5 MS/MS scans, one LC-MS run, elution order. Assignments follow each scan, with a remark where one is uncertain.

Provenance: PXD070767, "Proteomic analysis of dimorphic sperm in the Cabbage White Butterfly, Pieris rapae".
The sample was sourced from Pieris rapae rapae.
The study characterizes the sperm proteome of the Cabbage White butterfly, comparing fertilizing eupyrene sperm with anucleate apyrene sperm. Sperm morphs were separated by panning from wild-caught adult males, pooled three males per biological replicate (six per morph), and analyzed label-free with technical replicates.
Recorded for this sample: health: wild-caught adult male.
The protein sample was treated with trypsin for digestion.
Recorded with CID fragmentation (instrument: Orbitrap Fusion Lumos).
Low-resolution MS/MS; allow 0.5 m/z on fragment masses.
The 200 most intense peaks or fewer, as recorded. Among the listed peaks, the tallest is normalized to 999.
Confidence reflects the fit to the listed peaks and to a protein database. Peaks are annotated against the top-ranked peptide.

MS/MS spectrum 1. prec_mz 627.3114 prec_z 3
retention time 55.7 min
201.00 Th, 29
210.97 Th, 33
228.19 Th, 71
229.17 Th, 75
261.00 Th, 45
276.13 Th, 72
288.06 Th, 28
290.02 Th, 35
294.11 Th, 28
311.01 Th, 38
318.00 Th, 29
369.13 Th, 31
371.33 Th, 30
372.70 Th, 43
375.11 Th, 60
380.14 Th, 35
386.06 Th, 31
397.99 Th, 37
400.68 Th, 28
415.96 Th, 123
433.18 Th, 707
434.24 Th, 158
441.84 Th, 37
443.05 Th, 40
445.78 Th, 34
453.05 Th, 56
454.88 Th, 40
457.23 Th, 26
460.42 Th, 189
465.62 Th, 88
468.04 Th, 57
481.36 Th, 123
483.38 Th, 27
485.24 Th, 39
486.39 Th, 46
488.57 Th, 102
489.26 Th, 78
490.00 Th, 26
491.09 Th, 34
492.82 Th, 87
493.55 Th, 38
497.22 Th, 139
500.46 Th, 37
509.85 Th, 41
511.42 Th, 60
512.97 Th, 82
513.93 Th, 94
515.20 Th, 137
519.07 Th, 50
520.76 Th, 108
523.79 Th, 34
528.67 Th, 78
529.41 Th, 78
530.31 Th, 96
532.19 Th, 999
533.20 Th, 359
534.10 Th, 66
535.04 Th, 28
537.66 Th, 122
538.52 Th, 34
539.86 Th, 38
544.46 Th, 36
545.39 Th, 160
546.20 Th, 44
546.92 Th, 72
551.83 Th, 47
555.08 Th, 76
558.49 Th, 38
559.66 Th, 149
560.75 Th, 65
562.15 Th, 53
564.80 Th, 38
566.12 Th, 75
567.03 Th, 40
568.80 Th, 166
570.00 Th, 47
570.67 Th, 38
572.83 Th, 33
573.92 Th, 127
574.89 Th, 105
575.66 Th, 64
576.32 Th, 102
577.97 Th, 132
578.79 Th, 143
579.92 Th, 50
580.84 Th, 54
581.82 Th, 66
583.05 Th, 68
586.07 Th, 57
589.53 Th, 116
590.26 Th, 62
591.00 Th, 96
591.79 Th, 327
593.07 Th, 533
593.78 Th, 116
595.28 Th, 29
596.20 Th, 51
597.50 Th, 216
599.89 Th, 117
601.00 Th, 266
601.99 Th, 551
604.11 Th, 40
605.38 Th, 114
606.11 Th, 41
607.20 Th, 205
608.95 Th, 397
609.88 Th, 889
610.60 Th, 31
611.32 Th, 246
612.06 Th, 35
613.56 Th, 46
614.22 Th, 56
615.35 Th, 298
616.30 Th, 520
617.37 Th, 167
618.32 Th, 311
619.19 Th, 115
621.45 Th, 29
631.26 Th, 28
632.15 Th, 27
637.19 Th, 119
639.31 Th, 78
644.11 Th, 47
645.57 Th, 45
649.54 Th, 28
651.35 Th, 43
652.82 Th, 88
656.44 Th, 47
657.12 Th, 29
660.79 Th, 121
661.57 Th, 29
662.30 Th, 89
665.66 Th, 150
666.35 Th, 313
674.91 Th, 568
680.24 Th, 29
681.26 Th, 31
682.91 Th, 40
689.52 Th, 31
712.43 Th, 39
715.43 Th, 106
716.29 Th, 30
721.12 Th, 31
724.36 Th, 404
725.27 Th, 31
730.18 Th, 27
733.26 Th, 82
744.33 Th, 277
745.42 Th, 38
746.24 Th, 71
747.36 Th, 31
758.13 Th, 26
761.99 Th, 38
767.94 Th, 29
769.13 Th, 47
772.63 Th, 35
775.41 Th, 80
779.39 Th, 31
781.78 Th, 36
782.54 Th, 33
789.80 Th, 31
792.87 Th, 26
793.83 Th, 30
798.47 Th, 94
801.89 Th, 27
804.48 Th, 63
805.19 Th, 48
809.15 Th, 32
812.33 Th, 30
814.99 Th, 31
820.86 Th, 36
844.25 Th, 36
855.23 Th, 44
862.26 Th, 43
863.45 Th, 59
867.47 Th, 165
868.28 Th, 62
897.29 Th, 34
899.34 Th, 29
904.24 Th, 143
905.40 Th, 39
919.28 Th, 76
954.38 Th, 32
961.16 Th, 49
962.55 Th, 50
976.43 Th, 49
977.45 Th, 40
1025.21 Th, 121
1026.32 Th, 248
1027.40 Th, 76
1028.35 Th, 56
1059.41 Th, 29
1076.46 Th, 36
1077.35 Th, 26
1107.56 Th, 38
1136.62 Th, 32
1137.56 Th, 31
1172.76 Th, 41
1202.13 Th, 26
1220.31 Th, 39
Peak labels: y_4 = 433.18; y_5 = 532.19; y_6 = 631.26; y_7 = 744.33; y_8 = 904.24; y_9++ = 481.36; y_10 = 1076.46; y_12++ = 609.88; b_2 = 276.13; b_6 = 662.30; b_7 = 733.26; b_9++ = 460.42; b_10 = 976.43; b_10++ = 488.57; b_11++ = 568.80; b_13++ = 674.91; b_11-H2O++ = 559.66; b_12-H2O++ = 616.30; b_5-H2O or y_5-NH3 = 515.20; y_7 isotope = 745.42; y_8 isotope = 905.40; y_10 isotope = 1077.35
Call: FKGTVEAADGC(cam)LVVN(deam)GNK
Est. probability: 0.75
Other possibilities: FKGTVEAADGC(cam)LVVNGN(deam)K (0.20)

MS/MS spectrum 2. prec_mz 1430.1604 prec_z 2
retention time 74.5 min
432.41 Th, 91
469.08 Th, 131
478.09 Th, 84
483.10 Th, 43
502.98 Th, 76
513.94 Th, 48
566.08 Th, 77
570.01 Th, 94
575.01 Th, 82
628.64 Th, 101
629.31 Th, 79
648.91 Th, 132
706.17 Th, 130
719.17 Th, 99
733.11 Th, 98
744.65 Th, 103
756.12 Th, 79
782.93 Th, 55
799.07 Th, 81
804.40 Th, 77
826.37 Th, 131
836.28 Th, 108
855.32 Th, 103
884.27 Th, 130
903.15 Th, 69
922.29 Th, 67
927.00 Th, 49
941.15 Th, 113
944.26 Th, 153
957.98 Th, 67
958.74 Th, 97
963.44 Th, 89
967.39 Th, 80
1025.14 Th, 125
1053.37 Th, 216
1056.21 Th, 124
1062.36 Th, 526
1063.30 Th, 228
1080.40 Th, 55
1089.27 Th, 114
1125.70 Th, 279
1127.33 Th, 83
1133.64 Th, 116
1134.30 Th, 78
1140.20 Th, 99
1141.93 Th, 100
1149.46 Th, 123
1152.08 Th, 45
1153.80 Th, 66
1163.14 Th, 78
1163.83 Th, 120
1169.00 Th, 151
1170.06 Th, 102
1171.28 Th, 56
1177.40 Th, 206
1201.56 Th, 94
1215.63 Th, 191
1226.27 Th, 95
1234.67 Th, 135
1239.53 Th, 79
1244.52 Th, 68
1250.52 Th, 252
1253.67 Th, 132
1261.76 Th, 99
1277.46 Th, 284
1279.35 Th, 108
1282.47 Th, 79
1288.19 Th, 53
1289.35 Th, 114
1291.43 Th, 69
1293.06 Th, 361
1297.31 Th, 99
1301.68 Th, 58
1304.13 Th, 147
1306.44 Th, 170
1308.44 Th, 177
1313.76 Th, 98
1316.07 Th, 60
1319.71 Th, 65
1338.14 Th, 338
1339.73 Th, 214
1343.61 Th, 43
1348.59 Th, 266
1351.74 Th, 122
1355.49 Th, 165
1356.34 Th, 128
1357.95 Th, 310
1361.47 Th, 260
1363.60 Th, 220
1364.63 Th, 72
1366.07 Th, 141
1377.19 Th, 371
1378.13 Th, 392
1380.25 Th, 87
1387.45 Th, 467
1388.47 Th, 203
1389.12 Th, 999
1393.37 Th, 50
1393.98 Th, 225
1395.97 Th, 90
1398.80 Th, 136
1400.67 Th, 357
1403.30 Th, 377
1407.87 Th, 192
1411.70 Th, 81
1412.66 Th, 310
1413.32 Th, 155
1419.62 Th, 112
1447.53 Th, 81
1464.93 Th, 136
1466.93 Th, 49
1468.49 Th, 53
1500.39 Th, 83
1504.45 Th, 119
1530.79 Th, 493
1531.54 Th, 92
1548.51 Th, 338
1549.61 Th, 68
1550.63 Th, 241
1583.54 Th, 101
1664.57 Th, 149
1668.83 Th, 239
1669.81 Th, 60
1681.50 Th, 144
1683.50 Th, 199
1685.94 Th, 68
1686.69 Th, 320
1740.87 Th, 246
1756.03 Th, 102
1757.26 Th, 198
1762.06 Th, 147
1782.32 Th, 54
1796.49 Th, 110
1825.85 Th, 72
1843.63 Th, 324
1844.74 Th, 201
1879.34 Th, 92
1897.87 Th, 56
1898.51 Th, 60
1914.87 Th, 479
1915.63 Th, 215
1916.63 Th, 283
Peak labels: y_4 = 478.09; y_8 = 963.44; y_9 = 1062.36; y_10 = 1177.40; y_11 = 1306.44; y_13 = 1548.51; y_16 = 1843.63; y_16++ = 922.29; y_17 = 1914.87; y_17++ = 957.98; y_23++ = 1293.06; b_8 = 944.26; b_15 = 1681.50; b_16 = 1796.49; y_11-NH3 = 1289.35; y_13-NH3 = 1531.54; y_16-H2O = 1825.85; b_15-NH3 = 1664.57; a_12 = 1282.47; y_9 isotope = 1063.30; y_13 isotope = 1549.61; y_16 isotope = 1844.74
Call: C(cam)LGTSYYVASAHNQEDVQMILSSER with an M+1 precursor
Est. probability: 0.99
Elemental formula: C120H188N34O43S2

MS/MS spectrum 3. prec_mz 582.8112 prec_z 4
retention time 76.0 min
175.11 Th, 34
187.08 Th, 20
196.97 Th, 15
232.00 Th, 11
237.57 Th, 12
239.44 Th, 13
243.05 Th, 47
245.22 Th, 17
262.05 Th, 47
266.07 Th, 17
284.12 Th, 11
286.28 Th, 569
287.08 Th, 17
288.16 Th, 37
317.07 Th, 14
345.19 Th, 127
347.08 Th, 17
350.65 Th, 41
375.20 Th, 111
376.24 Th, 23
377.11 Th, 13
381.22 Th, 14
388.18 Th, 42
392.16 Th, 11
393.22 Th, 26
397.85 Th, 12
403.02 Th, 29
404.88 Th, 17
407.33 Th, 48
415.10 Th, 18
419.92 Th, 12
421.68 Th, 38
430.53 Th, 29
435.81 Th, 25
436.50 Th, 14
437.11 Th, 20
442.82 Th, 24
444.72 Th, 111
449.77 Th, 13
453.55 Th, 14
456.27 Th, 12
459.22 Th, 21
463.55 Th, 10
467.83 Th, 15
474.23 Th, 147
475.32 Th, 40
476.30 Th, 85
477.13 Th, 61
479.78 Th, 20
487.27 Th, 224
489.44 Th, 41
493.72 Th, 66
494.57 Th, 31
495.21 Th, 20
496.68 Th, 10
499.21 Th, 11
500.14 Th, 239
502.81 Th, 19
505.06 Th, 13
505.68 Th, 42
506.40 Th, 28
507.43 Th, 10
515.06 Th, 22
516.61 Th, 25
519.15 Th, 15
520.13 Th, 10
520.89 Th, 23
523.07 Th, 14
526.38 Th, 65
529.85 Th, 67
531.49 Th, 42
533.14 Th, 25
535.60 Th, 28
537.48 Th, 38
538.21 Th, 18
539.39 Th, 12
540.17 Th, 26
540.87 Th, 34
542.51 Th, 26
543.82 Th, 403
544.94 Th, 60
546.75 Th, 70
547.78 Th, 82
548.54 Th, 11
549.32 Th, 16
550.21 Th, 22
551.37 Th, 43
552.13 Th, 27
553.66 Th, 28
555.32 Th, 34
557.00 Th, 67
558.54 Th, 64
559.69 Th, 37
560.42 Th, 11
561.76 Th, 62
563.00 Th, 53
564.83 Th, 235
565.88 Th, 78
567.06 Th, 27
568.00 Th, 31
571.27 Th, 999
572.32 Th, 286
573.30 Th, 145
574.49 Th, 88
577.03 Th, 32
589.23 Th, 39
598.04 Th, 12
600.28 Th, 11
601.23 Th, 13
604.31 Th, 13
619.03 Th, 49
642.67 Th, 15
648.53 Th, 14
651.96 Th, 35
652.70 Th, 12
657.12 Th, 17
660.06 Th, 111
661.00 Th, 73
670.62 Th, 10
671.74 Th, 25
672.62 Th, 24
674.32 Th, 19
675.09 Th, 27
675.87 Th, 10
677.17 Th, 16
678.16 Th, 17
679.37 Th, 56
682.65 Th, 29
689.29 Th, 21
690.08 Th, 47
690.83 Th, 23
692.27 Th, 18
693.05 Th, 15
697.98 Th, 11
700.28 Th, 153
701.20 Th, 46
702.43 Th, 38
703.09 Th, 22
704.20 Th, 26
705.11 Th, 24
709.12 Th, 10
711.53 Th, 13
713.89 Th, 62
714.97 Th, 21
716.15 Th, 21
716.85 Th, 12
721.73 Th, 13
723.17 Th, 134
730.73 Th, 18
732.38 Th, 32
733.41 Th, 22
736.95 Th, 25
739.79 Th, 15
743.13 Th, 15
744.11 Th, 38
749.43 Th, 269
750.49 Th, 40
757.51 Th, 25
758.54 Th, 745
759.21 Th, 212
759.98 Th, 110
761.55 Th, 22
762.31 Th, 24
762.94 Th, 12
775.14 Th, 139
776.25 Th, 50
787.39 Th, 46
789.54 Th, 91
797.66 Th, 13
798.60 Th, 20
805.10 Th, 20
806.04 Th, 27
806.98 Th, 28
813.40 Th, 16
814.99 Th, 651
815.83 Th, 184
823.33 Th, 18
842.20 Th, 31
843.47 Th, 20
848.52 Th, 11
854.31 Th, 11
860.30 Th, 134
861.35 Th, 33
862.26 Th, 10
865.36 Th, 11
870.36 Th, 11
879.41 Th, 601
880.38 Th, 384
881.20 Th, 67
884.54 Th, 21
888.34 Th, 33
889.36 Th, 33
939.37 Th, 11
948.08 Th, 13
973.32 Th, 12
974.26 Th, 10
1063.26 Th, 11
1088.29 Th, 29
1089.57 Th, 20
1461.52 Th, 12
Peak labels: y_1 = 175.11; y_2 = 262.05; y_3 = 375.20; y_4 = 474.23; y_5 = 571.27; y_5++ = 286.28; y_6 = 700.28; b_12++ = 723.17; b_13++ = 758.54; b_14++ = 814.99; b_14+++ = 543.82; b_15++ = 879.41; b_7-H2O = 787.39; b_13-H2O++ = 749.43; y_3 isotope = 376.24; y_4 isotope = 475.32; y_5 isotope = 572.32; y_6 isotope = 701.20
Call: KHTLPDLPYEYSALEPVISR
Est. probability: 0.99
Elemental formula: C107H166N26O32

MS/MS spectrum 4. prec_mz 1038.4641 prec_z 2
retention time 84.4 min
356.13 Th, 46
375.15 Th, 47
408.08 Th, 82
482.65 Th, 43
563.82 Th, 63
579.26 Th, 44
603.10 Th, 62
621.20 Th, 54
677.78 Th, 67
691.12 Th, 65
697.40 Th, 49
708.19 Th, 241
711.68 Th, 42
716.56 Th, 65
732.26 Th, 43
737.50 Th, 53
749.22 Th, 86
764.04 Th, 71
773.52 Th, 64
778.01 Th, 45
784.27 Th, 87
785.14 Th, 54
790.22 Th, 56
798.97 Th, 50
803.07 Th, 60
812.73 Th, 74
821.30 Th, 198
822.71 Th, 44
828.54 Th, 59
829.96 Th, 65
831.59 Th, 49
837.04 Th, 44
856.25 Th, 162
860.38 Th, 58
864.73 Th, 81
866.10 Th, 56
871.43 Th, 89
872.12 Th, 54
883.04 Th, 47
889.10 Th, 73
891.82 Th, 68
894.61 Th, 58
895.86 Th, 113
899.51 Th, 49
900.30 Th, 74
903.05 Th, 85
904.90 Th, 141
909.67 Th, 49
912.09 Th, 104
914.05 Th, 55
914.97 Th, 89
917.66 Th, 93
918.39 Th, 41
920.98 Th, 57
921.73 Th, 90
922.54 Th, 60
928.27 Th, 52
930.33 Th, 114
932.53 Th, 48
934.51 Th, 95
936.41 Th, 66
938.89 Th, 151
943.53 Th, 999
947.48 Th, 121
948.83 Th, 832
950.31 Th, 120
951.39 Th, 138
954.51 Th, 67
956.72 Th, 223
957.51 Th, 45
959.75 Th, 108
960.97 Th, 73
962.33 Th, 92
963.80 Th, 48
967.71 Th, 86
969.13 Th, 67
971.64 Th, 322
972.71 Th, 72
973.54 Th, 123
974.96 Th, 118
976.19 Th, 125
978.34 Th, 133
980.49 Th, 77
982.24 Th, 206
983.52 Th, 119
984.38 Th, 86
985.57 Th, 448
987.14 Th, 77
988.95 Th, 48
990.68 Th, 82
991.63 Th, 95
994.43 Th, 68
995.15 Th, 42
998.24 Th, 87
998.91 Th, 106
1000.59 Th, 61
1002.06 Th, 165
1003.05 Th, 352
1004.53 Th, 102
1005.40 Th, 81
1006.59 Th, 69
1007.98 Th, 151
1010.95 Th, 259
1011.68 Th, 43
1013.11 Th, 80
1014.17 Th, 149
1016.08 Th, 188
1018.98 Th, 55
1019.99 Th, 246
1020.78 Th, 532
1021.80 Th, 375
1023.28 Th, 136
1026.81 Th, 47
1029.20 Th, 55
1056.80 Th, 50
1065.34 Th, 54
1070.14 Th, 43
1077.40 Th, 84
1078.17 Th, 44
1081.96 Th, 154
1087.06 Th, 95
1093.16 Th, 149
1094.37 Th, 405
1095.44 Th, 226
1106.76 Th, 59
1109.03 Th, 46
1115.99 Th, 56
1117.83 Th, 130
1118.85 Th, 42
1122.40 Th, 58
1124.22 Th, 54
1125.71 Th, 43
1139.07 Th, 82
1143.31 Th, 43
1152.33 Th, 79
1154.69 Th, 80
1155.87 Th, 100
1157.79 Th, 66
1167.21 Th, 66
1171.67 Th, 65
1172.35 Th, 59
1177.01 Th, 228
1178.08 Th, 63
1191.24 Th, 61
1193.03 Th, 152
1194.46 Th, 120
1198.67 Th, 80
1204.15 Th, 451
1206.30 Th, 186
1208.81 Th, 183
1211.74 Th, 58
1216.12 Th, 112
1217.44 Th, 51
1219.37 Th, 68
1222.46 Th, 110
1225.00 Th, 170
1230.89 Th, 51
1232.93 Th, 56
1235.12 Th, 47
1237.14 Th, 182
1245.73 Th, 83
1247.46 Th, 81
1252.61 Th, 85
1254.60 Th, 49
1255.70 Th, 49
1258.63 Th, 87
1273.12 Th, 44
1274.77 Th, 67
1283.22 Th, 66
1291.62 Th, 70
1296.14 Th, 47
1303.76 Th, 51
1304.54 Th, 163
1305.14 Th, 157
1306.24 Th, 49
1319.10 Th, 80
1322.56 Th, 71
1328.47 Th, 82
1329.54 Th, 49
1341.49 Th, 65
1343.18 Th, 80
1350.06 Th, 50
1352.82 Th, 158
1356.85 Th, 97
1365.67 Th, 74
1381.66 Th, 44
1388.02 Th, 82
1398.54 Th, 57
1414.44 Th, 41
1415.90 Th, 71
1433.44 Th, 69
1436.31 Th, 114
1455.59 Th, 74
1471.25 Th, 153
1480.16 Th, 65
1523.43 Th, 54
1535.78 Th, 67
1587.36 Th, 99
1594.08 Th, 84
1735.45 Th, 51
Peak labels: y_4 = 408.08; y_7 = 708.19; y_8 = 821.30; y_9 = 934.51; y_10 = 1094.37; b_8 = 982.24; y_10-NH3 = 1077.40; y_10 isotope = 1095.44
Call: VQDFDDYVC(cam)LLN(deam)GQSSSK
Est. probability: 0.50

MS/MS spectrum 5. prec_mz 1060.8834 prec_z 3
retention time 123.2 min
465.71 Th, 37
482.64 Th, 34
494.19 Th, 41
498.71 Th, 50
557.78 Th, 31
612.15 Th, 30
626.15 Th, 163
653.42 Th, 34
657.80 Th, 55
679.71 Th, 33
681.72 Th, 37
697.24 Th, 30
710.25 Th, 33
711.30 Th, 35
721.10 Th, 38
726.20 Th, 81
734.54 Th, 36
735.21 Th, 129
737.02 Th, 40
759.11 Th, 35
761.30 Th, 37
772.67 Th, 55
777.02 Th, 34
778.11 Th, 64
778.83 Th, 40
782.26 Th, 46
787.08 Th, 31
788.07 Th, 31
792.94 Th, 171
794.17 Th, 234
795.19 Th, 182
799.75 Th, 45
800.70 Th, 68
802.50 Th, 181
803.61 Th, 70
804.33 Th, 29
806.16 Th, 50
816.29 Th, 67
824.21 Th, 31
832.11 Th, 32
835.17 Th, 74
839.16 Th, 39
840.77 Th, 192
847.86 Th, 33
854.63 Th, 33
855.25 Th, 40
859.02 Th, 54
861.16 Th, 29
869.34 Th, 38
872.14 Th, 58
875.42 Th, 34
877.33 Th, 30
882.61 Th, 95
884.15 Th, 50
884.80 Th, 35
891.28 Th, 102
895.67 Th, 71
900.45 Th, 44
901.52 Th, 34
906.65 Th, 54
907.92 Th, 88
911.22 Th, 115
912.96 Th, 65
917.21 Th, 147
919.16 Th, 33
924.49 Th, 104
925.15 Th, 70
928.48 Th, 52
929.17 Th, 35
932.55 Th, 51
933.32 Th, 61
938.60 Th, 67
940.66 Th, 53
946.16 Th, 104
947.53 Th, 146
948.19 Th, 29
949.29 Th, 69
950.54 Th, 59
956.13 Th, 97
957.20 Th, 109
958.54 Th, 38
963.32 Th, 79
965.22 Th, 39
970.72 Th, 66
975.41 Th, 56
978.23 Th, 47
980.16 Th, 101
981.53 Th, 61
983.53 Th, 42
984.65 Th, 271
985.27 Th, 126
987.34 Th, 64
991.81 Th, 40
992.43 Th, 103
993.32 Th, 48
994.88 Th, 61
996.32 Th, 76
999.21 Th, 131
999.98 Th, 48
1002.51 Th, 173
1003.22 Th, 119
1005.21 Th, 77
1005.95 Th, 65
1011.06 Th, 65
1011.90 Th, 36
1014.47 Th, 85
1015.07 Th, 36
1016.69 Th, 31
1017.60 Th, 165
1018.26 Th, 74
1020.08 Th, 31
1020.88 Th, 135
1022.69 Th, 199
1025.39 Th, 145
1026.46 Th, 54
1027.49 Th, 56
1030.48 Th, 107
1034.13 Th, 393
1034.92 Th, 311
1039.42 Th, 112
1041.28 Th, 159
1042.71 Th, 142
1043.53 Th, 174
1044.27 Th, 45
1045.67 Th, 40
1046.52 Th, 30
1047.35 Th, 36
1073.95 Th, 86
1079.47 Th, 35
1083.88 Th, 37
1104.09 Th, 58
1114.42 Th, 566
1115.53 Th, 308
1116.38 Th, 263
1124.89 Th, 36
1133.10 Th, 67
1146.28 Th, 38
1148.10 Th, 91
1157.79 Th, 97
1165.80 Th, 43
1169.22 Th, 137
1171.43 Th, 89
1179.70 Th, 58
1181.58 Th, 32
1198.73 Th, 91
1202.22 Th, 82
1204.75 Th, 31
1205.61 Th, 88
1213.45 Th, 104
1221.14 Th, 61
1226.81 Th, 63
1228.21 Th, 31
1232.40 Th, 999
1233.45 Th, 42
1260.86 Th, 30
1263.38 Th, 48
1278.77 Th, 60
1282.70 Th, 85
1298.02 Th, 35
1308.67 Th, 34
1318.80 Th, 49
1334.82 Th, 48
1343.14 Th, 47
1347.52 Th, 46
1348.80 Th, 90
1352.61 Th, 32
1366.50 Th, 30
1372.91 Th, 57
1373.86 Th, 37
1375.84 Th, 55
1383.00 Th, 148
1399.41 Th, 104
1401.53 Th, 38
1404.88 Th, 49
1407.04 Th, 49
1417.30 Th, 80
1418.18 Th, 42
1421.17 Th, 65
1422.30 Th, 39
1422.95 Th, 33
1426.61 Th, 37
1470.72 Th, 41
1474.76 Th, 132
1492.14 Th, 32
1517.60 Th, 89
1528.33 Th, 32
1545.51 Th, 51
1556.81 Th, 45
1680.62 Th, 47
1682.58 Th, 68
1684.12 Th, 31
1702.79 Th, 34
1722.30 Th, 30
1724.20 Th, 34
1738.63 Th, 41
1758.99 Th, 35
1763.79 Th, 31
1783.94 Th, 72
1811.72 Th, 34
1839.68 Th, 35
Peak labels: y_10 = 1017.60; y_11 = 1114.42; y_12 = 1213.45; y_14 = 1399.41; y_26++ = 1383.00; b_6 = 626.15; b_15++ = 840.77; b_18++ = 984.65; b_19++ = 1034.13; b_29++ = 1517.60; b_16-H2O++ = 882.61; b_9-H2O or b_16++ = 891.28; y_11 isotope = 1115.53
Call: (cam)-GGDEPLPEGLFWLLVTGEVPTEAQVAAISK
Est. probability: 0.40